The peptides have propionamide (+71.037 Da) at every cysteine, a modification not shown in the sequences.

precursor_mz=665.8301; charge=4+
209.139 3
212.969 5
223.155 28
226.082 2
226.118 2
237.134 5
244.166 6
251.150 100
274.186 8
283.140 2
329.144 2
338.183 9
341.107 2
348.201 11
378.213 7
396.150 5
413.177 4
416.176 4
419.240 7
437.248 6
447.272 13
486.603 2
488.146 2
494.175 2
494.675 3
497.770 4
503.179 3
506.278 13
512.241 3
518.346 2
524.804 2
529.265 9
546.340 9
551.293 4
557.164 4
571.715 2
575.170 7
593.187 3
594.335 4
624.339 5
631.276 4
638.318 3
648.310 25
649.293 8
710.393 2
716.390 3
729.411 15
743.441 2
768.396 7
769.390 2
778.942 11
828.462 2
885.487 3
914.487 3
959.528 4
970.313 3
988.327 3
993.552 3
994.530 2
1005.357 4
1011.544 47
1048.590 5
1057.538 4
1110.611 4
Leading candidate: ENDM[+15.9949]SPSNNVVPIHVPPTTENKPK
Est. probability: 0.90
Modifications: oxidation on M4 | Theoretical neutral mass: 2659.2912 Da | Bonds covered: 11 of 23 | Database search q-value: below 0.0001 | Protein match: Ras-related protein Rab-11A (RAB11A, Q2TA29) | Neutral mass: 2659.291 Da | Order not fixed by the main ion series: E1-S5, P6-N8, P12-I13, P17-T18, T19-K22, P23-K24
Fragment matches:
mz,ion
226.082,b2-H2O
244.166,y2
341.107,b3-H2O
348.201,int(PIH)
413.177,int(PSNN)
447.272,int(VPIH)
486.603,y13(3+)
488.146,b4-H2O
497.770,y9-NH3(2+)
506.278,y9(2+)
512.241,int(PSNNV)
575.170,b5-H2O
593.187,b5
624.339,y11(2+)
716.390,y6
729.411,y13(2+)
778.942,y14(2+)
828.462,y15(2+)
885.487,y16(2+)
914.487,y8
988.327,b9-NH3
993.552,y9-H2O
994.530,y9-NH3
1005.357,b9
1011.544,y9
1110.611,y10

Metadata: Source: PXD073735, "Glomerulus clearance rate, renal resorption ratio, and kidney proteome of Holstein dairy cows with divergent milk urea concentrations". The biological material was derived from Bos taurus. Recorded for this sample: strain: German Holstein; material: kidney cortex and medulla; medium: total mixed ration, 15% crude protein. Protease: trypsin. Recorded on Q Exactive HF.